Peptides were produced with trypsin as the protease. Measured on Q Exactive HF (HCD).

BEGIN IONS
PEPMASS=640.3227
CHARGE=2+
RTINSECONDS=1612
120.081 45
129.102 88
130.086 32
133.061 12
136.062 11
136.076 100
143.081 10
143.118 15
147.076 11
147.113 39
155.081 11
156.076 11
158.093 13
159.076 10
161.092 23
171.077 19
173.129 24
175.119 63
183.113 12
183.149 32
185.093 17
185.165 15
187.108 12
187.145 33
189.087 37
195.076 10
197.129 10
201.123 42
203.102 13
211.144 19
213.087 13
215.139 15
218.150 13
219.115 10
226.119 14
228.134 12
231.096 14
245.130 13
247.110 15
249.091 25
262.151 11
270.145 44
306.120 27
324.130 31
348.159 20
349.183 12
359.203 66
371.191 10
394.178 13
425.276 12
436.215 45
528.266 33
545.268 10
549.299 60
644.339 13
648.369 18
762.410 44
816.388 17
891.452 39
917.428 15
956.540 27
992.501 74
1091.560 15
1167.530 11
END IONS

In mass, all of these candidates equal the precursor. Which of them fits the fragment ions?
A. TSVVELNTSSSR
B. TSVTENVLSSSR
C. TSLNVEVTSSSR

It's B: TSVTENVLSSSR.

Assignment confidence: 0.90
Marked peaks: 175.119 -> y1, 262.151 -> y2, 349.183 -> y3, 436.215 -> y4, 549.299 -> y5, 648.369 -> y6, 762.410 -> y7, 891.452 -> y8, 992.501 -> y9, 1091.560 -> y10, 189.087 -> b2, 158.093 -> y1-NH3, 171.077 -> b2-H2O, 270.145 -> b3-H2O, 371.191 -> b4-H2O, 161.092 -> a2